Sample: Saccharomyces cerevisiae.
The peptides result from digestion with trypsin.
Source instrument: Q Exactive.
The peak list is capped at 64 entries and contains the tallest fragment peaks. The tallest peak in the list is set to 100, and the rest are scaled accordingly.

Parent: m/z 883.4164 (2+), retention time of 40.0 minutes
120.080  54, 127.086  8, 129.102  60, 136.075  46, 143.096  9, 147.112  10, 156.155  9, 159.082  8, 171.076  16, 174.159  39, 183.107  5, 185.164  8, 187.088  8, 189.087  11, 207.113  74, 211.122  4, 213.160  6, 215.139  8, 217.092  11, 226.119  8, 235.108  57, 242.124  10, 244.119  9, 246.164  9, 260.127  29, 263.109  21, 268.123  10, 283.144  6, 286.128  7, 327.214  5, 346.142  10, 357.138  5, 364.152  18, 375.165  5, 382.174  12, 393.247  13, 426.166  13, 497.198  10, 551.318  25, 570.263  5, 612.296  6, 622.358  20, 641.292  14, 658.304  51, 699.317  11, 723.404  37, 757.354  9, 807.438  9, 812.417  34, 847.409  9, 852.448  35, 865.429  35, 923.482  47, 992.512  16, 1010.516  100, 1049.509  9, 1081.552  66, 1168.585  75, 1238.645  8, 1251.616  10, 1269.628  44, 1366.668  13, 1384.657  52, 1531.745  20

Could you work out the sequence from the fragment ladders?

The precursor sits at m/z 883.4164 with charge 2+, so the neutral mass is 1764.818 Da.

y ladder (C-terminus first), start = water + proton (19.018):
y1 147.112: +128.094 = K
y3 393.247: +246.135 = possibly F + V
y5 551.318: +158.071 = possibly A + S, or G + T
y6 622.358: +71.040 = A
y7 723.404: +101.046 = T
y8 852.448: +129.044 = E
y9 923.482: +71.034 = A
y10 1010.516: +87.034 = S
y11 1081.552: +71.036 = A
y12 1168.585: +87.033 = S
y13 1269.628: +101.043 = T
y14 1384.657: +115.029 = D
The whole peptide (MH+) lies 381.17 above the last y ion, matching an unresolved gap

b ladder, starting at 1.007 for a proton, read from the N-terminus:
b2 235.108: +234.101 = possibly A + Y, or F + S, or H + P
b3 382.174: +147.066 = F
b4 497.198: +115.024 = D

Reading, N- to C-terminus: <234.101>FDTSASAETA<158.071><246.135>K (unresolved stretches are given as masses).

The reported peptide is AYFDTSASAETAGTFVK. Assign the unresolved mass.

AY weighs 234.100, for the gap of 234.101.
GT weighs 158.069, for the gap of 158.071.
FV weighs 246.137, for the gap of 246.135.
Peptide mass: 1764.821 Da (calculated).

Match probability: 99%
Fragment assignments: 120.080 -> Imm-F | 129.102 -> y1-H2O | 136.075 -> Imm-Y | 147.112 -> y1 | 171.076 -> TS-H2O internal | 189.087 -> TS internal | 207.113 -> a2 | 235.108 -> b2 | 346.142 -> FDT-H2O internal | 364.152 -> FDT internal | 382.174 -> b3 | 393.247 -> y3 | 426.166 -> YFD internal | 497.198 -> b4 | 551.318 -> y5 | 622.358 -> y6 | 723.404 -> y7 | 757.354 -> y15-H2O 2+ | 852.448 -> y8 | 923.482 -> y9 | 992.512 -> y10-H2O | 1010.516 -> y10 | 1081.552 -> y11 | 1168.585 -> y12 | 1251.616 -> y13-H2O | 1269.628 -> y13 | 1384.657 -> y14